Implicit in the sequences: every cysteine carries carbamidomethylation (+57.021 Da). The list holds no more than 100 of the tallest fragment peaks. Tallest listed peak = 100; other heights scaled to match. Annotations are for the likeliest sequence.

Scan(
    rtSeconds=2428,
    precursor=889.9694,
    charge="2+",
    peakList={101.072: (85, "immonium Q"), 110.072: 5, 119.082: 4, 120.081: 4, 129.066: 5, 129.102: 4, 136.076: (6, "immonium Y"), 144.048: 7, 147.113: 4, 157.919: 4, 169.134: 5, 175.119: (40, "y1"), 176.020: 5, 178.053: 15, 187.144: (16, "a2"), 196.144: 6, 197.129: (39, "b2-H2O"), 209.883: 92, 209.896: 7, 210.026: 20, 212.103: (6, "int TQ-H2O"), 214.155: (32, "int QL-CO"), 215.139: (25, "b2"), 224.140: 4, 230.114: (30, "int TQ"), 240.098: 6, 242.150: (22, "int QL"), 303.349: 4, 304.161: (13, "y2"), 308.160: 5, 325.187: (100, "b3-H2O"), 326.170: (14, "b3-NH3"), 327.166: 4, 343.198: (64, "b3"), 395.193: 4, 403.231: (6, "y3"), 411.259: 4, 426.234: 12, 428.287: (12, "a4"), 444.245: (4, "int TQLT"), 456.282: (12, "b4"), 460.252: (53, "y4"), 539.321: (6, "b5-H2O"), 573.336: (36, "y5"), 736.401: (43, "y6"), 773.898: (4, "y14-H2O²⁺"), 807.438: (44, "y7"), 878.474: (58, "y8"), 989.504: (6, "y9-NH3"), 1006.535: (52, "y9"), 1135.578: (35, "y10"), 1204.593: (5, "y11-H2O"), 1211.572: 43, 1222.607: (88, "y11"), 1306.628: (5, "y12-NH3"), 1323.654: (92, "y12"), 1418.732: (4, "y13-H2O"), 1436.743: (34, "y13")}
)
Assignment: LTQLTSEQAAYLGVER [confident]
Precursor mass error: +1.8 ppm
Bond coverage: 14 of 15
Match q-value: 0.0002
Neutral mass: 1777.924 Da

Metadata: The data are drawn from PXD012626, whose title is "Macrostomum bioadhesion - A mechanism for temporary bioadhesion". Biological source: Macrostomum lignano. Digestion was done with trypsin. Fragment spectra were generated by HCD and measured on Q Exactive.